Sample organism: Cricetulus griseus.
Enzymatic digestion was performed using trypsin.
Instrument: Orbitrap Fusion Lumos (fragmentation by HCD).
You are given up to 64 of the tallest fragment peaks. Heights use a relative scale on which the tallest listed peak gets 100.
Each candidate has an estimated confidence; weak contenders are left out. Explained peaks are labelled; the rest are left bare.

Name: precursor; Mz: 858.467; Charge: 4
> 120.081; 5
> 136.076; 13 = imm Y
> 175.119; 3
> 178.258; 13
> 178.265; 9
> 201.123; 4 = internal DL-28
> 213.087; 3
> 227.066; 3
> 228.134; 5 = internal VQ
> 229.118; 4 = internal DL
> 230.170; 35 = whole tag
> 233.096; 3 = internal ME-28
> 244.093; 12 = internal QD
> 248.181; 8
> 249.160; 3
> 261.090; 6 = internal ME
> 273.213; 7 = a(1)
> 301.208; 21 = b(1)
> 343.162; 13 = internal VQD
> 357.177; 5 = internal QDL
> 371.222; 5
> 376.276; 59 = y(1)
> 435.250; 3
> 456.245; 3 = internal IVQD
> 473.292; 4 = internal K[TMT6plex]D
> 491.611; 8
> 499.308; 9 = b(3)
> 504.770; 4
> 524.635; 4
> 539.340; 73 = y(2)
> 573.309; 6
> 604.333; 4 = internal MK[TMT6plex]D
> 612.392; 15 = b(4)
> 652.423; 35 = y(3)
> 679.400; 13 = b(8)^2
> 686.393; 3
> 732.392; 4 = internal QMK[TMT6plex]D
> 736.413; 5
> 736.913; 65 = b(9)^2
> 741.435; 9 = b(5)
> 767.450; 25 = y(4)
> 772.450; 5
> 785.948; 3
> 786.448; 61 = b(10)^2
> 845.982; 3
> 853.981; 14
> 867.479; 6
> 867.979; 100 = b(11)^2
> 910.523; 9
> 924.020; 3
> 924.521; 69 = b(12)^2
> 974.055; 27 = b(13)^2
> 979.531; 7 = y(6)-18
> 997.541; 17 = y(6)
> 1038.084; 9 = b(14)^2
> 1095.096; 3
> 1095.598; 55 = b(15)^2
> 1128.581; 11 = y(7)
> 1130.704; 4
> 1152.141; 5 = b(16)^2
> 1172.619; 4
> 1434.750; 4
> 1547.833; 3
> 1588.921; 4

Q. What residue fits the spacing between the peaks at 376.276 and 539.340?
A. Here the gap is 163.064, a match for tyrosine (Y) with its residue mass of 163.063.

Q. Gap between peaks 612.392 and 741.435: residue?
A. Here the gap is 129.043, a match for glutamate (E) with its residue mass of 129.043.

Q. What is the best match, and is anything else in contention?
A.
  [TMT6plex]-APTIEQMK[TMT6plex]DVYIVQDLMETDLYK[TMT6plex] [confident, 99%]